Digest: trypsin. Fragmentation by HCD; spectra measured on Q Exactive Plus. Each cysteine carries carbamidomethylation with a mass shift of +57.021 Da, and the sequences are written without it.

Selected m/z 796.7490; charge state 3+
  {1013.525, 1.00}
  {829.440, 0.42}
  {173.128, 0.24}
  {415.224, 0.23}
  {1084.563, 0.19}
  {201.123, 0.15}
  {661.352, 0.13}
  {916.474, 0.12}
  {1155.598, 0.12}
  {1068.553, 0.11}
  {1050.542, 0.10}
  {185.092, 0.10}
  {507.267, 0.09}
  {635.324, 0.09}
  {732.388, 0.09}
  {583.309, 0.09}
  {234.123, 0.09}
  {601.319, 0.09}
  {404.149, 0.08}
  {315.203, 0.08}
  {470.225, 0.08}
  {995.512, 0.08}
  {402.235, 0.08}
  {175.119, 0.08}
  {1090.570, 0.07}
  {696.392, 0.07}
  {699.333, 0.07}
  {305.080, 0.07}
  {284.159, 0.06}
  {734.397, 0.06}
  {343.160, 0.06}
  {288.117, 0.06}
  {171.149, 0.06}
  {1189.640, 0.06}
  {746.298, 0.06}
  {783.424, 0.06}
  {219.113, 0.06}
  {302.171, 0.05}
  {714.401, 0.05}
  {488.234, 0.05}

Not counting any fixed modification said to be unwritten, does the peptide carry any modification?
No reportable modification.

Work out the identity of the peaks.
315.203: y3 +PAK
402.235: y4 +S
661.352: y7 +STA
732.388: y8 +A
829.440: y9 +P
415.224: y9++
916.474: y10 +S
1013.525: y11 +P
507.267: y11++
1084.563: y12 +A
1155.598: y13 +A
201.123: b2 +SL
302.171: b3 +T
488.234: b5 +AD
601.319: b6 +L
714.401: b7 +L
995.512: y11-H2O
284.159: b3-H2O
470.225: b5-H2O
583.309: b6-H2O
696.392: b7-H2O
783.424: b8-H2O
1068.553: b11-H2O
173.128: a2
185.092: int PS
219.113: int AF
288.117: int TAD
343.160: int SPAS

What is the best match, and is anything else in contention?
SLTADLLSVDAFAAPSPASTASPAK
P(correct): 99%